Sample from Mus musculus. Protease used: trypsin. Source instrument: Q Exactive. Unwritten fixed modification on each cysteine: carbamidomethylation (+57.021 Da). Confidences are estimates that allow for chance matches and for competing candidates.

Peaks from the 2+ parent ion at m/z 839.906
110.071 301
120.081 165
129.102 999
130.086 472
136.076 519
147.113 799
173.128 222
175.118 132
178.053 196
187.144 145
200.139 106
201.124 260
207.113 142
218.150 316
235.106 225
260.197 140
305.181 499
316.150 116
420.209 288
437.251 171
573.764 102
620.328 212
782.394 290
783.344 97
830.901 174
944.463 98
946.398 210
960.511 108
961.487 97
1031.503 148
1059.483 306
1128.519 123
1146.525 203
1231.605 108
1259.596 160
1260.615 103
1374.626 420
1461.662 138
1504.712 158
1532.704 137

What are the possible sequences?
DFSRYNYLSLDSAK, probability 0.99

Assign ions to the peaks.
{"imm F": 120.08, "y(1)-H2O": 129.10, "y(1)-NH3": 130.09, "imm Y": 136.08, "y(1)": 147.11, "y(2)-H2O": 200.14, "y(2)-NH3": 201.12, "y(2)": 218.15, "a(2)": 235.11, "y(3)": 305.18, "internal-SLD": 316.15, "y(4)": 420.21, "b(9)^2+": 573.76, "y(6)": 620.33, "y(13)^2+": 782.39, "b(6)": 783.34, "p-H2O^2+": 830.90, "b(7)": 946.40, "b(8)": 1059.48, "b(9)-H2O": 1128.52, "b(9)": 1146.53, "a(10)": 1231.61, "b(10)": 1259.60, "b(11)": 1374.63, "b(12)": 1461.66, "a(13)": 1504.71, "b(13)": 1532.70}

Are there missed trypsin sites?
The enzyme failed to cut after R4, giving a count of 1.